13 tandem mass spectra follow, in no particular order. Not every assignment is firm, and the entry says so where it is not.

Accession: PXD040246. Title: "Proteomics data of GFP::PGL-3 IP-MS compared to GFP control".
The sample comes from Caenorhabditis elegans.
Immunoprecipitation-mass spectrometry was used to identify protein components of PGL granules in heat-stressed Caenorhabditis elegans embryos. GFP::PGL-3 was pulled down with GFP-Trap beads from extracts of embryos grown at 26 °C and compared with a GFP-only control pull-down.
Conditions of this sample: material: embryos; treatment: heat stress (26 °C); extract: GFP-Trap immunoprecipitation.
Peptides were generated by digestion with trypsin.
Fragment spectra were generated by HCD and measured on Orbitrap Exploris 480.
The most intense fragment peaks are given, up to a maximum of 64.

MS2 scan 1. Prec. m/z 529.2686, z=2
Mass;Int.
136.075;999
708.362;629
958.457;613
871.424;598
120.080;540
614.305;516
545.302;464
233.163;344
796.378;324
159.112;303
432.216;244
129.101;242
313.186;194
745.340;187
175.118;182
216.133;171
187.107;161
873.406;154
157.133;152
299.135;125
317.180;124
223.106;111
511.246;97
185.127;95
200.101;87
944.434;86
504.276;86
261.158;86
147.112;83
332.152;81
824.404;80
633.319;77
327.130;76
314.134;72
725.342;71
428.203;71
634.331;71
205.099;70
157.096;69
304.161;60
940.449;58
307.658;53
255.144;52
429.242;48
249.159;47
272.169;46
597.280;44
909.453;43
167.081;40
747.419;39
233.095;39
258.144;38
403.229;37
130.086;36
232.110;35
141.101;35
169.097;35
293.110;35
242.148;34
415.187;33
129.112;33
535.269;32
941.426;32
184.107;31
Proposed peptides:
  VSYYIQER	90%
Precursor mass error: -1.3 ppm | Intensity explained: 48%
Explained peaks: R immonium 129.112; Y immonium 136.075; a2 159.112; b2-H2O 169.097; y1 175.118; b2 187.107; internal IQ 242.148; internal YY-CO 299.135; y2 304.161; internal YY 327.130; y3-NH3 415.187; y3 432.216; y4 545.302; y5 708.362; y6 871.424; y7-H2O 940.449; y7-NH3 941.426; y7 958.457

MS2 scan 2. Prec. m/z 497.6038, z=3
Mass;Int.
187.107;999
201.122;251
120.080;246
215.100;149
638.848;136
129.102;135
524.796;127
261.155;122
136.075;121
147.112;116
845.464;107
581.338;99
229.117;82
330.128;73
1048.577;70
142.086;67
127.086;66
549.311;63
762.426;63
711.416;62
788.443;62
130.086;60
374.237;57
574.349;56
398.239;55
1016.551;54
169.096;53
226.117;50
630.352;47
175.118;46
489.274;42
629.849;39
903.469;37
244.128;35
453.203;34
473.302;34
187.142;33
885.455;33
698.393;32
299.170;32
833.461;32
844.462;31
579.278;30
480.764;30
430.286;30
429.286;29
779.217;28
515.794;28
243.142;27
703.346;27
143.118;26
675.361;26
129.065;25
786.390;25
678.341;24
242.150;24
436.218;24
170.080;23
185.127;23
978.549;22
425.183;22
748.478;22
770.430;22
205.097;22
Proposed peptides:
  DVDLAH[+15.9949]IHTVINK	70%
  something unlisted	30%
Explained peaks: y1-H2O 129.102; y1-NH3 130.086; y1 147.112; internal LA 185.127; a2 187.107; internal TV 201.122; b2 215.100; internal DL 229.117; y2-H2O 243.142; y2-NH3 244.128; y2 261.155; b3 330.128; y3 374.237; internal DLAH[+15.9949] 453.203; y4 473.302; y8-NH3++ 480.764; y8++ 489.274; y9-H2O++ 515.794; y9++ 524.796; y5 574.349; y10++ 581.338; y11-H2O++ 629.849; y11-H2O++ isotope 630.352; y11++ 638.848; y6 711.416; y9 1048.577

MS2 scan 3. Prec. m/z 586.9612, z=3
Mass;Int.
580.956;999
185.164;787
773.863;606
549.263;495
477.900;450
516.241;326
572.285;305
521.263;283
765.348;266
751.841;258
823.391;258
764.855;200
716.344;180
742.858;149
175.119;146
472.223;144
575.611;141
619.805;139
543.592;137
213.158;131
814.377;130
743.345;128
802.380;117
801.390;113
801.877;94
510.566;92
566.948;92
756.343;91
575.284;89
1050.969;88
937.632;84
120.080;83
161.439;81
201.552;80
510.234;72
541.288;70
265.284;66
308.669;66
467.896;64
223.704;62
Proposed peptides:
  IVDKLVQQFESASTR plus a calcium ion in place of two protons (+37.947 Da), site not determined	40%
  something unlisted	60%
Explained peaks: F immonium 120.080; y1 175.119; a2 185.164; b2 213.158; y12+++ 477.900; y13+++ 516.241; y5 521.263; y14+++ 549.263; p-H2O+++ 580.956; b10++ 619.805; y12++ 716.344; y13-H2O++ 764.855; y13-NH3++ 765.348; y13++ 773.863; y14++ 823.391

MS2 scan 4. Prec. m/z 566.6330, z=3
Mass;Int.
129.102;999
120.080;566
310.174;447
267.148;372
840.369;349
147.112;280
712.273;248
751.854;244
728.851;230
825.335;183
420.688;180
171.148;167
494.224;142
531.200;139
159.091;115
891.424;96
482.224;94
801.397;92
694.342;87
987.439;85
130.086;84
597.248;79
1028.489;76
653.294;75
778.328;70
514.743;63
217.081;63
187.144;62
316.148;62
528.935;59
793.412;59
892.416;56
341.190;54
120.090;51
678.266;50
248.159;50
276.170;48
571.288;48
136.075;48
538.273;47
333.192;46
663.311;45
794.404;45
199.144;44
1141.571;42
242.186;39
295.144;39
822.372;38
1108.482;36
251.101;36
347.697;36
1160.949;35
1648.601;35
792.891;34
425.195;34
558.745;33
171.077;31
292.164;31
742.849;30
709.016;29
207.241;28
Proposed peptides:
  LKSEVLHLN[+0.9840]SENWK	98%
Precursor mass error: -0.7 ppm | Intensity explained: 33%
Explained peaks: y1-H2O 129.102; y1-NH3 130.086; y1 147.112; W immonium 159.091; b2 242.186; y2 333.192; y8++ 514.743; y13+++ 528.935; y9++ 571.288; y5 663.311; y12++ 728.851; y6 778.328; y13++ 792.891; y7 891.424; y8 1028.489; y9 1141.571

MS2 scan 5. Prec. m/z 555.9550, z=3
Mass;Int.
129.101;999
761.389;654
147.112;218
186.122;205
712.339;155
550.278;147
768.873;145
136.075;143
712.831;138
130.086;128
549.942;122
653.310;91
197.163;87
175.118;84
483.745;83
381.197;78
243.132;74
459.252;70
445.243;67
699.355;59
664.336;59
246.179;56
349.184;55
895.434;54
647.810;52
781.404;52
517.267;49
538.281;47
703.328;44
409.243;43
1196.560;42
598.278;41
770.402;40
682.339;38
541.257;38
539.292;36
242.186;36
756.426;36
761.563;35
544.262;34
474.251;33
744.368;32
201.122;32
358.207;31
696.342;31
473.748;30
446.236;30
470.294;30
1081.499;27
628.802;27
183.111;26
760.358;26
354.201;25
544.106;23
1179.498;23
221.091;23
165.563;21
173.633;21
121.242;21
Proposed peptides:
  KIEVNDANKDEYVK picked at isotope +1	99%
Intensity explained: 58%
Explained peaks: y1-H2O 129.101; y1-NH3 130.086; Y immonium 136.075; y1 147.112; b2 242.186; y2 246.179; b3-NH3 354.201; y3 409.243; b4 470.294; y8++ 483.745; y4 538.281; y9++ 541.257; p-NH3+++ 549.942; p-NH3+++ isotope 550.278; y10++ 598.278; b11++ 628.802; y11++ 647.810; y5 653.310; b6-NH3 682.339; b6 699.355; y12-H2O++ 703.328; y12++ 712.339; y13-NH3++ 760.358; y13++ 768.873; b7 770.402; y6 781.404; y7 895.434; y9 1081.499

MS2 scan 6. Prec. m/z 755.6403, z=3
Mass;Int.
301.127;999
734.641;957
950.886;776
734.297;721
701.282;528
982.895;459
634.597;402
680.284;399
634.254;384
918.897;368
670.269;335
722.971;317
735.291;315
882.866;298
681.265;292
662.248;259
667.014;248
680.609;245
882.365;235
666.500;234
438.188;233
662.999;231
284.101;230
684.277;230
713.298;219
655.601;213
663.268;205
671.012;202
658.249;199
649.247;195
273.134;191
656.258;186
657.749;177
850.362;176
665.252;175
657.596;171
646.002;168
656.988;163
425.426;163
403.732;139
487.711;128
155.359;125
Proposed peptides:
  YHHMQDRDDM[+31.9898]QSEQQER	20%
  YHHM[+31.9898]QDRDDMQSEQQER	10%
  something unlisted	70%
The doubt is over which residue is modified.
Explained peaks, taking the likeliest candidate: a2 273.134; b2 301.127; b3 438.188; y10++ 649.247; y15+++ 655.601; b10++ 681.265; y16+++ 701.282; y15++ 982.895

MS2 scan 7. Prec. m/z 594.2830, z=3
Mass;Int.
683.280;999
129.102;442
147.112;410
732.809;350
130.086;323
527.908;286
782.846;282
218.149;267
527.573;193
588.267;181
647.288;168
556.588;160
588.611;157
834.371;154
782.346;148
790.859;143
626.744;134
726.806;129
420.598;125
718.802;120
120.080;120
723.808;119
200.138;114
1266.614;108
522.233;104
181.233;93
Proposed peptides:
  LSHEVGWQFQDVVAK and a calcium ion in place of two protons (+37.947 Da), position not fixed by the fragments	40%
  something unlisted	60%
Explained peaks: F immonium 120.080; y1-H2O 129.102; y1-NH3 130.086; y1 147.112; y2-H2O 200.138; y2 218.149; y13+++ 527.573; y13+++ isotope 527.908; y14+++ 556.588; p-NH3+++ 588.611; b11++ 683.280; b12-H2O++ 723.808; b12++ 732.809; b13++ 782.346; y13++ 790.859; y14++ 834.371

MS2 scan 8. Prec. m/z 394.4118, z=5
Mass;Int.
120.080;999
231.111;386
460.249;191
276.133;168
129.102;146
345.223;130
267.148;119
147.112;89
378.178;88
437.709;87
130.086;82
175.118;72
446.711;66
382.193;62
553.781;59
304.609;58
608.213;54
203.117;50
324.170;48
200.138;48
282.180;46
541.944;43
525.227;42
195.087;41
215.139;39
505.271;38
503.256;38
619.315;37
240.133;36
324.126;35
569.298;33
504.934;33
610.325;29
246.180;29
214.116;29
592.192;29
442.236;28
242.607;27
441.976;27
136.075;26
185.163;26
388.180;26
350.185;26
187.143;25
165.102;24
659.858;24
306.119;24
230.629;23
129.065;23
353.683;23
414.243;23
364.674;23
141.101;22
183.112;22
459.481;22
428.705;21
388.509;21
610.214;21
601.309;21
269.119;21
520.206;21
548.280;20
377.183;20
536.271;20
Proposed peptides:
  VNLEGHVLTIEGHHE[+57.0215]VK	35%
  VNLEGHVLTIEGHH[+57.0215]EVK	35%
  something unlisted	30%
The doubt is over which residue is modified.
Explained peaks, taking the likeliest candidate: y1-H2O 129.102; y1-NH3 130.086; y1 147.112; b2 214.116; y2 246.180; y5++ 353.683; y6++ 382.193; y7-H2O++ 437.709; y7++ 446.711; y8++ 503.256; y13+++ 504.934; y13+++ isotope 505.271; y9++ 553.781; y4 569.298; y10-H2O++ 601.309; y10++ 610.325; y11++ 659.858

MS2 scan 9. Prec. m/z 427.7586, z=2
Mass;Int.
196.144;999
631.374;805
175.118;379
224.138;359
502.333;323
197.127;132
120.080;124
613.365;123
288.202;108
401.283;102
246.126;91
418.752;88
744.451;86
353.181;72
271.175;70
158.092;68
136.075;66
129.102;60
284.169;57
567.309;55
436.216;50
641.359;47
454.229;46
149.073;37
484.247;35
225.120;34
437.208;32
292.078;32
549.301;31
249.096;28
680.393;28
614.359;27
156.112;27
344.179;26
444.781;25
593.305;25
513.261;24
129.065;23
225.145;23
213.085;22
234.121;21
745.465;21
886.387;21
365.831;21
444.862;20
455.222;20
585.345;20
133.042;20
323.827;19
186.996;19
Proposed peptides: unidentified

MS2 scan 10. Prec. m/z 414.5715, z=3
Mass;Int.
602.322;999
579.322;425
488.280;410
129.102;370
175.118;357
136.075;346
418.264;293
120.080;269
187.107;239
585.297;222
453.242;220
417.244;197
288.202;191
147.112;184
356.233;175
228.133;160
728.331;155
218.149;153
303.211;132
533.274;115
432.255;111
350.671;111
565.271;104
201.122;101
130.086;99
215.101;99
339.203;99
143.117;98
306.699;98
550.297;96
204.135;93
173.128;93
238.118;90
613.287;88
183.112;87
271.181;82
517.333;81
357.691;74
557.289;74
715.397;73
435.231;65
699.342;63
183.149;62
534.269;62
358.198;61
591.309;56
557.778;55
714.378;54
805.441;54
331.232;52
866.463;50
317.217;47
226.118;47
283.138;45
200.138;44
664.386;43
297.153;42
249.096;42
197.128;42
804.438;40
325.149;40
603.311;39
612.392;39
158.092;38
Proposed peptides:
  [-18.0106]-EVKNPLFEKR	55%
  something unlisted	45%
Explained peaks: F immonium 120.080; y1-NH3 158.092; y1 175.118; a2 183.112; y2 303.211; b3 339.203; y3 432.255; b4-H2O 435.231; b4 453.242; b5-NH3 533.274; b5 550.297; y4 579.322

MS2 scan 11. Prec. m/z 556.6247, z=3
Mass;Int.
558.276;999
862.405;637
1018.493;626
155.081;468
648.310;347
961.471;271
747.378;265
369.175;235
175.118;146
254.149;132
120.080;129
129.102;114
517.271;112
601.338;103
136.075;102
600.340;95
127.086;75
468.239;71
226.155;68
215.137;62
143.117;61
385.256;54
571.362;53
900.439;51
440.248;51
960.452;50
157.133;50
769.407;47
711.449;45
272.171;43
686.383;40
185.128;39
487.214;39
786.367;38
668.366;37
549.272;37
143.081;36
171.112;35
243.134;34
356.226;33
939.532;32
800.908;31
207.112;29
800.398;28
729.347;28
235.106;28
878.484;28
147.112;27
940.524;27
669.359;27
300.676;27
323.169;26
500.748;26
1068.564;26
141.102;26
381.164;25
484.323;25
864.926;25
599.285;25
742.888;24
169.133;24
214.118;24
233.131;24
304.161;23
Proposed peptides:
  KGDGEIEGLT[-18.0106]DSVLPR	35%
  something unlisted	65%
Explained peaks: y1 175.118; b5-H2O++ 235.106; y2 272.171; y3 385.256; y4 484.323; b5 487.214; y5 571.362; y6-H2O 668.366; y6-NH3 669.359; y6 686.383; b7 729.347; b15++ 747.378; y7 769.407; b8 786.367; y9 939.532; y10 1068.564

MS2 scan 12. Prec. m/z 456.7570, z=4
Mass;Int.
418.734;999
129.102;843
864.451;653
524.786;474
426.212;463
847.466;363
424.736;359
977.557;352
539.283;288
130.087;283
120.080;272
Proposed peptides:
  RPDGLET[-18.0106]IIAAMEGLKK	25%
  RPDGLE[-18.0106]TIIAAMEGLKK	10%
  something unlisted	65%
The doubt is over which residue is modified.
Explained peaks, taking the likeliest candidate: y1-H2O 129.102; y1-NH3 130.087; b4 426.212; b10++ 524.786; b5 539.283; y8 847.466; b8 864.451; b9 977.557

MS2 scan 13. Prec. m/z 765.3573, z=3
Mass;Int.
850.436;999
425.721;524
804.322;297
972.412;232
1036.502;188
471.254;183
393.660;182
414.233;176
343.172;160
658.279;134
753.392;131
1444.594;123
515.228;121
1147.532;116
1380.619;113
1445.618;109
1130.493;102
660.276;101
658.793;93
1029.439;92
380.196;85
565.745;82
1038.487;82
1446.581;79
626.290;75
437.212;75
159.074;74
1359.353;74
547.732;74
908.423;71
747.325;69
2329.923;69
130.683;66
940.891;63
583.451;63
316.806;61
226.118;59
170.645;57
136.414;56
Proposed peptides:
  RGEP[+15.9949]GM[+15.9949]SGPAGTQGEPGPQGPP[+15.9949]GK	70%
  something unlisted	30%
Explained peaks: internal GT 159.074; internal PQ 226.118; b3 343.172; b8-H2O++ 393.660; y4 414.233; y9++ 425.721; internal PGPQG 437.212; y5 471.254; b11++ 515.228; b12++ 565.745; b14++ 658.279; b6 660.276; y8 753.392; b8 804.322; y9 850.436; b10-CH4SO 908.423; b10 972.412; b11 1029.439; y11 1036.502; b12 1130.493; y12-NH3 1147.532; b15 1444.594